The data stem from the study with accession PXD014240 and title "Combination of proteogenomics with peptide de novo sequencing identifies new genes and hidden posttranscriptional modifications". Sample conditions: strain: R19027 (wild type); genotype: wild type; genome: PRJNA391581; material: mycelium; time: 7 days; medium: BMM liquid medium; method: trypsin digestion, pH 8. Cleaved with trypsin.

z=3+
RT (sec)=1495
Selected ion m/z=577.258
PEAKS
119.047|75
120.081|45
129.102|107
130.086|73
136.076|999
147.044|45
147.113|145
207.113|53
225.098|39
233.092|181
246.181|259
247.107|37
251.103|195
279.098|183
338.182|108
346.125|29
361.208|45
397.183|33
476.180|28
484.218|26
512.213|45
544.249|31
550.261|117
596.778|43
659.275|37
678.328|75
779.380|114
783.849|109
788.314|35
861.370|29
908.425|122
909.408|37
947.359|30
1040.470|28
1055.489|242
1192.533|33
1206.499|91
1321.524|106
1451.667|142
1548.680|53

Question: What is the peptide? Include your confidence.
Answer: YDATSHFETSTEDVK
Match confidence: 99%

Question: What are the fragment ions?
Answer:
120.081	imm(F)
129.102	y1-18
130.086	y1-17
136.076	imm(Y)
147.113	y1
225.098	internal-SH
246.181	y2
251.103	a2
279.098	b2
346.125	internal-TED
361.208	y3
397.183	internal-ATSH
596.778	y10(2+)
678.328	y6
779.380	y7
783.849	y14(2+)
908.425	y8
1055.489	y9
1451.667	y13
1548.680	y14-18